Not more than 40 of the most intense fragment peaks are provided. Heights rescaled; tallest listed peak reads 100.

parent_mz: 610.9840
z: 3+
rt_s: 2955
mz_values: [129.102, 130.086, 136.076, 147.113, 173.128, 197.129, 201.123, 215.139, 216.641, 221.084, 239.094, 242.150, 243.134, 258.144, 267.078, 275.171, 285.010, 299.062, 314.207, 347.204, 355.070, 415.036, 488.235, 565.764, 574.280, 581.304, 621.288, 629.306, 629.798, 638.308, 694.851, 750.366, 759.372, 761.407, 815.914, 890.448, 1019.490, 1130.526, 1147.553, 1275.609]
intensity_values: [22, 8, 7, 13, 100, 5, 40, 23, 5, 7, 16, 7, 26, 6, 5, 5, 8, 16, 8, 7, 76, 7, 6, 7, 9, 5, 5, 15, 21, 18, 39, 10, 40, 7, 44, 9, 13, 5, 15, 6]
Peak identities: a2 at 173.128; y13^2 at 815.914; b2 at 201.123; y12^2 at 759.372; y11^2 at 694.851; int(LE) at 243.134; int(LE-CO) at 215.139; y1-H2O at 129.102; y10-NH3^2 at 629.798; y10^2 at 638.308; y9 at 1147.553; y10-H2O^2 at 629.306; y1 at 147.113; y8 at 1019.490; y12-H2O^2 at 750.366; y9^2 at 574.280; y7 at 890.448; y1-NH3 at 130.086; b3 at 314.207; y9-NH3^2 at 565.764; int(IQ) at 242.150; y6 at 761.407; y2-NH3 at 258.144; y10 at 1275.609; y9-NH3 at 1130.526; y2 at 275.171
Candidate: SLLEIQQEEARQMQK
Confidence: 99%
Other contenders: none in contention
PTMs: none | Share of listed intensity explained: 75% | Organism: Mus musculus | Observed mass: 1829.930 Da | Stretches of unproven order: S1-L2, A10-M13

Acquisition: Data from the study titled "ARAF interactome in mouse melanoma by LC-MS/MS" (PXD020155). Sample organism: Mus musculus. Conditions of this sample: strain: NRAS-mutated mouse melanoma cells; material: cultured melanoma cells; medium: HAM F-12 with 10% fetal bovine serum; extract: anti-ARAF immunoprecipitation, on-bead tryptic digest. Proteolysis: trypsin. Recorded with HCD fragmentation (instrument: Q Exactive HF-X).